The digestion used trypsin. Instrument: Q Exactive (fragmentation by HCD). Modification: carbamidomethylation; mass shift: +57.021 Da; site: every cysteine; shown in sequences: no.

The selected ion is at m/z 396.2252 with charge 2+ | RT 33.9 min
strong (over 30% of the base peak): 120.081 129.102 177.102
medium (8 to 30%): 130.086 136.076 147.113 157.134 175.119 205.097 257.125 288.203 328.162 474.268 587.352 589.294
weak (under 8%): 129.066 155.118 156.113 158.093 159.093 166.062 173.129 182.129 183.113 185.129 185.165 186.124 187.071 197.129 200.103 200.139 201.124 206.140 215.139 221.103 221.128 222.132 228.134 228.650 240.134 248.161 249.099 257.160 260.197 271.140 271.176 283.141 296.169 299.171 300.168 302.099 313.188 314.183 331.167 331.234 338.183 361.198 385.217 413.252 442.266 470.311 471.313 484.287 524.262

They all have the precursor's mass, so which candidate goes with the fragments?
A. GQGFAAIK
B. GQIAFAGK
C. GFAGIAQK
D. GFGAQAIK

GFGAQAIK, candidate D.

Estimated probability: 95%
Ion assignments:
- 120.08: immonium F
- 129.07: internal GA
- 129.10: y1-H2O
- 130.09: y1-NH3
- 147.11: y1
- 157.13: internal AI-CO
- 177.10: a2
- 185.13: internal AI
- 200.10: internal AQ
- 205.10: b2
- 257.13: internal GAQ
- 260.20: y2
- 271.14: internal AQA
- 313.19: internal QAI
- 328.16: internal GAQA
- 331.23: y3
- 442.27: y4-NH3
- 587.35: y6